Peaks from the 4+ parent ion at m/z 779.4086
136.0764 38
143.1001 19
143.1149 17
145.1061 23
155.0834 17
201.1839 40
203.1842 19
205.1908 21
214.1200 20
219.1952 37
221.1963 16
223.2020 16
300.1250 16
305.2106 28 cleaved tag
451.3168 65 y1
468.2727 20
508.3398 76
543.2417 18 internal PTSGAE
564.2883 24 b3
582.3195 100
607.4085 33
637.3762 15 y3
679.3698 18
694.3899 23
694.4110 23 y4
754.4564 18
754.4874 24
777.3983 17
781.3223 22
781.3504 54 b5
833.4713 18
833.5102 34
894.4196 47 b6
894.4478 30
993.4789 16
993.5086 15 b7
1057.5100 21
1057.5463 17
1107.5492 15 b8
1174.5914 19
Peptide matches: {"[+304.2054]-GSDC[+57.0215]GIVNVNIPTSGAEIGGAFGGEK[+304.2054]": "very likely, 90%"}
Formula: C119[13C]14H216N36[15N]2O45S | Monoisotopic mass: 3113.5913 Da | Precursor error: +4.5 ppm | Matched intensity: 28% | Bond coverage: 8 of 25 | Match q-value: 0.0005 | Neutral mass: 3113.605 Da | Stretches of unproven order: G1-D3, C4-G5, V9-F22, G24-E25

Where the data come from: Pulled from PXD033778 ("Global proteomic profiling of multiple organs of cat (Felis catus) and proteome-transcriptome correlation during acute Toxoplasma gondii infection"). The sample derives from Felis catus. Conditions of this sample: time: 7 days post-infection. Digestion: trypsin. Run on TripleTOF 5600.